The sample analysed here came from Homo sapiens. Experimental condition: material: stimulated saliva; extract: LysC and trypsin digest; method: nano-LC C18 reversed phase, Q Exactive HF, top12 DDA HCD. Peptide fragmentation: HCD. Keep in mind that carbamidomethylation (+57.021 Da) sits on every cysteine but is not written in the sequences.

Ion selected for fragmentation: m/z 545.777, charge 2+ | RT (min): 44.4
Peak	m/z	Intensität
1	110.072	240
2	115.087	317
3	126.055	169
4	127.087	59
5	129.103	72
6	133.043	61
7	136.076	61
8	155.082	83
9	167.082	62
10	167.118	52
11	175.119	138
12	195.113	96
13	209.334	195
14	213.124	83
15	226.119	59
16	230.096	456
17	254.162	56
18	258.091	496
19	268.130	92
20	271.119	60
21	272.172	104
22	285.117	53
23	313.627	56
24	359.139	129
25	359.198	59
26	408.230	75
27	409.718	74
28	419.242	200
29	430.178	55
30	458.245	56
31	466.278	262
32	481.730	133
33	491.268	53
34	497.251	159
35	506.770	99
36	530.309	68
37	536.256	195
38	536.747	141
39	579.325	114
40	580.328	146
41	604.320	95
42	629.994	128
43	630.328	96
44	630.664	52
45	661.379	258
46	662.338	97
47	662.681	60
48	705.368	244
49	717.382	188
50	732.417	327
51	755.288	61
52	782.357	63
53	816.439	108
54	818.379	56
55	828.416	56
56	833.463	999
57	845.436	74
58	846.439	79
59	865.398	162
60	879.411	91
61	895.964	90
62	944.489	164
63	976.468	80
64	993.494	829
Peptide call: PCTANPFRK
ID confidence: strong, 95%
Explained peaks: {"129.103": "y1-H2O", "133.043": "imm C(cam)", "230.096": "a2", "258.091": "b2", "359.139": "b3", "408.230": "y7-H2O++", "430.178": "b4", "497.251": "y8++", "530.309": "y4-NH3", "661.379": "y5", "732.417": "y6", "816.439": "y7-NH3", "833.463": "y7", "976.468": "y8-NH3", "993.494": "y8"}